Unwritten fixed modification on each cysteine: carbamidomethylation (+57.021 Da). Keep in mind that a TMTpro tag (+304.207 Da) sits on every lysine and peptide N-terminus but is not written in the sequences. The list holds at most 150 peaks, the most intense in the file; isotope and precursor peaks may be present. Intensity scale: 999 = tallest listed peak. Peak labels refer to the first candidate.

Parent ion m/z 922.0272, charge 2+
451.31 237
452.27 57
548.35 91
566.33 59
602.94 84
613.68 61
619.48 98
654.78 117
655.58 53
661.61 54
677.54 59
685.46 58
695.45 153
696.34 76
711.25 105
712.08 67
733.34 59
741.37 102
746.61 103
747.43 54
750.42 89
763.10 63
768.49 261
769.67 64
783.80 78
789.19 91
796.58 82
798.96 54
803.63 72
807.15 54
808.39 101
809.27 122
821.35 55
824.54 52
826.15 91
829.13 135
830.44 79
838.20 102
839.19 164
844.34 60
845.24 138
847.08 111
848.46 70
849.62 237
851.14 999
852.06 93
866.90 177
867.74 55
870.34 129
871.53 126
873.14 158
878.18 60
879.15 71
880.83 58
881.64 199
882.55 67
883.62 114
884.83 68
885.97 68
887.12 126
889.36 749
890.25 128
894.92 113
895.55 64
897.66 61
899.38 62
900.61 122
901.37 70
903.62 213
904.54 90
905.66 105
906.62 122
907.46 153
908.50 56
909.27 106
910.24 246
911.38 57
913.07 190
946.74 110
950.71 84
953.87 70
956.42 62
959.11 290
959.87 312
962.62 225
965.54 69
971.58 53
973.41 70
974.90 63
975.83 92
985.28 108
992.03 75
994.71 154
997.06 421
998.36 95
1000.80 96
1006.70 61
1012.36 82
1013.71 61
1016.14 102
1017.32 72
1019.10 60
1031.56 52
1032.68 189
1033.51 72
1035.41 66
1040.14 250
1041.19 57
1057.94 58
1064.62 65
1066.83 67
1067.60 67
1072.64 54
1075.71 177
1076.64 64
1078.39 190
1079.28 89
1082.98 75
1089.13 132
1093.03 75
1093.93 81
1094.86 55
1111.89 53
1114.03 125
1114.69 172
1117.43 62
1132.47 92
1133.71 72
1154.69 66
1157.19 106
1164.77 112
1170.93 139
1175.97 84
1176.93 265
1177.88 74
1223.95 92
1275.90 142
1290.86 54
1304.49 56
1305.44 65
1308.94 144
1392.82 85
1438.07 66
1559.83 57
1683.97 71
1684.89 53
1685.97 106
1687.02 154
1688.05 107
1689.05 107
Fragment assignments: y1+ +K = 451.31, y4+ +GME = 768.49, y5+ +L = 881.64, y6+ +I = 994.71, y8+ +AV = 1164.77, y10+ +GS = 1308.94, b5+ = 750.42, b6+ +V = 849.62, b7+ +I = 962.62, b8+ +L = 1075.71, b11+ +GME = 1392.82, y10-H2O+ = 1290.86, b9-H2O+ = 1114.69, precursor-H2O++ = 913.07, y1+ isotope = 452.27, y4+ isotope = 769.67, y5+ isotope = 882.55
Top candidate: TEGSAVILGMEK, probability 90%
Calculated mass: 1842.0418 Da
Precursor error: -1.0 ppm
Matched intensity: 15%
Bond coverage: 7 of 11
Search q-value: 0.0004
Precursor neutral mass: 1842.040 Da

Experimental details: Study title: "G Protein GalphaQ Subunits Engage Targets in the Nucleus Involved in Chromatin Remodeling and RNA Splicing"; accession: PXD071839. This sample is of Homo sapiens origin. Conditions of this sample: strain: HEK293A; material: cells; extract: streptavidin pulldown of biotinylated proteins; multiplexed conditions: Galphaq(Q209L)-TurboID, Galphaq(wild type)-TurboID, TurboID-CaaX control. Proteolysis: trypsin. The measurements used Orbitrap Fusion as the mass spectrometer and CID for fragmentation. The fragment scans are low resolution (about ±0.5 m/z).